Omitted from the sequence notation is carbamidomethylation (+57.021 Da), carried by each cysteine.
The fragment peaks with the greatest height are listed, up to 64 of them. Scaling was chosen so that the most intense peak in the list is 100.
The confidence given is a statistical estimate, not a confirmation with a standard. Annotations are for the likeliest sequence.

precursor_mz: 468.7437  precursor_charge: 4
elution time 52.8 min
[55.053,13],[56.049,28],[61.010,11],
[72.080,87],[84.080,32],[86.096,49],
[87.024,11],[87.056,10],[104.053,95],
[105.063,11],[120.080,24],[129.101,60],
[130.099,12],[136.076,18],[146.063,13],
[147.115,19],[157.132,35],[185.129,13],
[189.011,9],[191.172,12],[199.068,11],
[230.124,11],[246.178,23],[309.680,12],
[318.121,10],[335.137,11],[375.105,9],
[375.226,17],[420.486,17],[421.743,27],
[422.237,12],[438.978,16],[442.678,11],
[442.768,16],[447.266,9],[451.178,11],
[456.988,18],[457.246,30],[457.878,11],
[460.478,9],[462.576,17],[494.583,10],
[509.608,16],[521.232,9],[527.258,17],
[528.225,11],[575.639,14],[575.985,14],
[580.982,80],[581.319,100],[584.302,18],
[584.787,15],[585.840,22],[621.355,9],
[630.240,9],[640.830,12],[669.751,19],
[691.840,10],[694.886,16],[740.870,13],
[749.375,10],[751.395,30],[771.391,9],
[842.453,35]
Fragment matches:
581.319  y16^3 13C
104.053  imm(M)
72.080  imm(V)
580.982  y16^3
129.101  y1-18
86.096  imm(L/I)
842.453  y8
84.080  imm(K-17)
421.743  y8^2
120.080  imm(F)
246.178  y2
585.840  y11^2
147.115  y1
375.226  y3
694.886  y13^2
740.870  b14-17^2
749.375  b14^2
621.355  y12^2
Best hit: MSQHFASLKPGDVVEVK (0.90)
Modified residues: none | Elemental formula: C83H134N22O25S | Calculated monoisotopic mass: 1870.9611 Da | Mass error: -8.2 ppm | Intensity explained: 53% | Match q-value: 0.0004

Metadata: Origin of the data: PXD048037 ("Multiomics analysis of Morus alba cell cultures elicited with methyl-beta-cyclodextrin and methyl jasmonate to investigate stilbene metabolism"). The biological source of the sample is Morus alba. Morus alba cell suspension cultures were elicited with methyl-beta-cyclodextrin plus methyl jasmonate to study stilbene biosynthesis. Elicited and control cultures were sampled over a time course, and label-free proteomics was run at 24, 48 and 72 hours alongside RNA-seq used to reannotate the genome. Conditions of this sample: material: suspension culture cells; extract: total protein, phenol extraction, tryptic digest. Proteins were subjected to digestion with trypsin. Instrument: 6550 iFunnel Q-TOF LC/MS; fragmentation: CID.